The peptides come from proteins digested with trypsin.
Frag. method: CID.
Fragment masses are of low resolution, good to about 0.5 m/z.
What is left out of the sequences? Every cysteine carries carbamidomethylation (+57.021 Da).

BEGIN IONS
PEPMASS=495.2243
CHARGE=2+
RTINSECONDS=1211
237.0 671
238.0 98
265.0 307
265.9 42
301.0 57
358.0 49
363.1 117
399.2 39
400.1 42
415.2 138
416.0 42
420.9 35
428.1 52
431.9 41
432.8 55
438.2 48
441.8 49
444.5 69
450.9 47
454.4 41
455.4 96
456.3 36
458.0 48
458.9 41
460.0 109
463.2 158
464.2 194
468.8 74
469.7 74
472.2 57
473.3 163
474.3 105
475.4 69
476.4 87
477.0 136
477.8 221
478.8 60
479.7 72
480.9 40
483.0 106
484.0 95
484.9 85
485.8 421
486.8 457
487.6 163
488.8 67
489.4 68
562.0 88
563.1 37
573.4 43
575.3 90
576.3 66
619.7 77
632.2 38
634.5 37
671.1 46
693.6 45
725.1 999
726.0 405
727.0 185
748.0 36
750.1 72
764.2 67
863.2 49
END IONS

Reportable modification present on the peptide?
Yes, the peptide carries oxidation on M4.

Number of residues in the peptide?
It contains 9 residues.

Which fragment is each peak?
301.0	y3
358.0	y4
415.2	y5
562.0	y6
725.1	y7
363.1	y7^2+
265.0	b2
428.1	b3
575.3	b4
632.2	b5
671.1	b6-H2O
237.0	a2
400.1	a3
485.8	precursor-H2O^2+
416.0	y5 iso1
563.1	y6 iso1
726.0	y7 iso1

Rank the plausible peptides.
TYYM(+15.99)GGPGK (near certain)